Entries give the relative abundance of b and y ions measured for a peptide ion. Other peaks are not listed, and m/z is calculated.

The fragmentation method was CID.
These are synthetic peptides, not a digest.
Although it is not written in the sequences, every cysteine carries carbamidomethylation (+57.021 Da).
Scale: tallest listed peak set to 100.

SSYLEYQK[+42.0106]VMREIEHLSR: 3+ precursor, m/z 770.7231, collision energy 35
256.6506	1	y4++
321.1719	1	y5++
338.1347	5	b3+
375.2350	2	y3+
442.2352	1	y7++
451.2187	3	b4+
512.2939	8	y4+
520.2858	6	y8++
521.2480	4	b8++
570.7822	1	b9++
580.2613	4	b5+
585.8060	12	y9++
635.3403	11	y10++
636.3025	3	b10++
641.3365	18	y5+
714.3530	8	b11++
720.3930	14	y11++
743.3246	14	b6+
754.4206	12	y6+
778.8743	2	b12++
784.4223	19	y12++
835.4163	1	b13++
865.9540	69	y13++
871.3832	2	b7+
883.4632	5	y7+
930.4753	100	y14++
968.4671	4	b15++
987.0173	60	y15++
1025.0092	4	b16++
1039.5643	1	y8+
1041.4888	3	b8+
1068.5251	26	b17++
1112.0649	1	y17++
1140.5571	3	b9+
1271.5977	2	b10+

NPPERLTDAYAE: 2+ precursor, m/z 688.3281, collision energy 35
219.0975	7	y2+
382.1609	6	y3+
453.1980	3	y4+
462.2327	1	b8++
497.7513	9	b9++
568.2249	2	y5+
579.2829	52	b10++
582.7802	17	y10++
594.2994	2	b5+
614.8015	100	b11++
631.3066	30	y11++
669.2726	2	y6+
707.3835	3	b6+
808.4312	7	b7+
923.4581	7	b8+
994.4952	21	b9+
1157.5586	27	b10+
1164.5531	11	y10+
1228.5957	4	b11+

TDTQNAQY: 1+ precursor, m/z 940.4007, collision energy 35
318.1296	2	b3+
381.1768	1	y3+
446.1881	4	b4+
495.2198	8	y4+
560.2311	13	b5+
623.2784	6	y5+
631.2682	67	b6+
724.3260	45	y6+
759.3268	100	b7+

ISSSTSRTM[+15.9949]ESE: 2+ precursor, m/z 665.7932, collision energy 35
201.1234	7	b2+
235.0925	30	y2+
288.1554	5	b3+
364.1351	9	y3+
375.1874	12	b4+
428.1793	5	y7++
476.2351	14	b5+
478.7031	12	y8++
484.2293	2	b9++
511.1704	19	y4+
548.7506	49	b10++
563.2672	7	b6+
565.7352	79	y10++
592.2666	86	b11++
609.2512	93	y11++
612.2181	51	y5+
719.3682	40	b7+
768.3193	35	y6+
820.4159	33	b8+
855.3513	95	y7+
956.3989	100	y8+
967.4513	74	b9+
1043.4310	53	y9+
1096.4939	72	b10+
1130.4630	72	y10+
1183.5260	9	b11+
1217.4950	23	y11+

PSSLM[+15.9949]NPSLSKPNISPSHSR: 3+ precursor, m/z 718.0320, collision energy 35
243.6246	2	y4++
262.1510	6	y2+
272.1241	7	b3+
292.1510	2	y5++
335.6670	1	y6++
385.2082	9	b4+
392.2090	2	y7++
399.2099	4	y3+
449.2305	3	y8++
486.2419	5	y4+
497.7569	35	y9++
532.2436	13	b5+
561.8044	10	y10++
583.2947	40	y5+
605.3204	20	y11++
628.3212	9	b12++
646.2865	18	b6+
670.3267	36	y6+
685.3427	13	b13++
705.3784	28	y13++
741.8847	6	b14++
743.3392	4	b7+
753.9048	93	y14++
783.4108	10	y7+
785.4007	5	b15++
810.9263	51	y15++
830.3713	5	b8+
877.4431	2	b17++
884.4440	53	y16++
897.4537	10	y8+
940.9860	30	y17++
943.4553	16	b9+
945.9725	5	b18++
984.5020	47	y18++
989.4886	7	b19++
994.5065	100	y9+
1028.0181	39	y19++
1030.4874	15	b10+
1122.6014	4	y10+
1158.5823	12	b11+
1209.6334	4	y11+

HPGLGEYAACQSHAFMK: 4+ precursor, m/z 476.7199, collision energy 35
235.1190	4	b2+
296.1479	7	b6++
360.6785	8	y6++
377.6796	17	b7++
384.1759	28	y10+++
405.2245	8	b4+
413.1981	29	b8++
424.7078	1	y7++
425.2217	1	y3+
438.5304	58	y11+++
448.7167	11	b9++
462.2459	8	b5+
496.2588	1	y4+
500.5517	1	y13+++
504.7231	29	y8++
540.2417	100	y9++
575.7603	93	y10++
589.6045	3	y16+++
591.2885	40	b6+
592.7613	12	b11++
657.2919	51	y11++
754.3519	17	b7+
825.3890	3	b8+

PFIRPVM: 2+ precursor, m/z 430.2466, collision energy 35
150.0583	7	y1+
245.1284	32	b2+
306.1868	1	b5++
346.1795	7	y3+
355.7210	35	b6++
358.2125	5	b3+
381.7202	2	y6++
502.2806	18	y4+
514.3137	11	b4+
615.3647	100	y5+
710.4348	18	b6+
762.4331	28	y6+